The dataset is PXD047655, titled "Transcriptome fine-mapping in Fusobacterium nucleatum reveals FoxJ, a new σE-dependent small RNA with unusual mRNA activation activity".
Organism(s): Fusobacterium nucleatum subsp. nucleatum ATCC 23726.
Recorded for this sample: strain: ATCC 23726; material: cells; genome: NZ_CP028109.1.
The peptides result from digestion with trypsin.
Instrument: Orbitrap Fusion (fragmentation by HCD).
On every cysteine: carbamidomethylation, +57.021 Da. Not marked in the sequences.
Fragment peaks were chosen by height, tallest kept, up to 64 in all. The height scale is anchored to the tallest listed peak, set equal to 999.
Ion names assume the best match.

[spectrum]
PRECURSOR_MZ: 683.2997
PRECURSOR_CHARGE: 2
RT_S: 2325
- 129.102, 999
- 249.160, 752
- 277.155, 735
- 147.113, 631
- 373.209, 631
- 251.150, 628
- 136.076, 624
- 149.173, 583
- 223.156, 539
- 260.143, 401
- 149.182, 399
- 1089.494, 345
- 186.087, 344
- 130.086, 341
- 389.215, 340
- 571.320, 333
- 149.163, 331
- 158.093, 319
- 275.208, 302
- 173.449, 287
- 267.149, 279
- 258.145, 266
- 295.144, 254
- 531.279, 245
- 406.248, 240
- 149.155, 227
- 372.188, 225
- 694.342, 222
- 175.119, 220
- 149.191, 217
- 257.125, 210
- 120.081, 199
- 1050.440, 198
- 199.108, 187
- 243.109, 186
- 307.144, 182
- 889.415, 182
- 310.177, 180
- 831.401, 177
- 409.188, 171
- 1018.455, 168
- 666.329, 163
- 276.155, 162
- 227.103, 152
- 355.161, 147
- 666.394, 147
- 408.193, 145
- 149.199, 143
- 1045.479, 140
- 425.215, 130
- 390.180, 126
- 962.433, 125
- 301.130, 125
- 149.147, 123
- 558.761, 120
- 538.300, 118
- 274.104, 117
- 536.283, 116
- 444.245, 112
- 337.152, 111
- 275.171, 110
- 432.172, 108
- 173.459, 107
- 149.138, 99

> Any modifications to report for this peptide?
Yes, as follows: oxidation on M4.

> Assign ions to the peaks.
147.113 is y1+ +K | 276.155 is y2+ +E | 373.209 is y3+ +P | 444.245 is y4+ +A | 531.279 is y5+ +S | 694.342 is y6+ +Y | 831.401 is y7+ +H | 962.433 is y8+ +M | 186.087 is b2+ +NA | 257.125 is b3+ +A | 129.102 is y1-H2O+ | 130.086 is y1-NH3+ | 258.145 is y2-H2O+ | 1045.479 is y9-CH4SO+ | 158.093 is a2+ | 432.172 is int. MHY | 136.076 is imm(Y)

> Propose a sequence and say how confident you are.
1. NAAM(ox)MHYSAPEK - 95%

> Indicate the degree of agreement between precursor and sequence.
The theoretical value, m/z 683.2999, yields a relative error of -0.3 ppm.

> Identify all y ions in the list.
y1, y2, y3, y4, y5, y6, y7 and y8.

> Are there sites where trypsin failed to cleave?
None were missed.

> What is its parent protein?
Creatinase (HMPREF0397_1178, D5RD93), residues 364 to 375.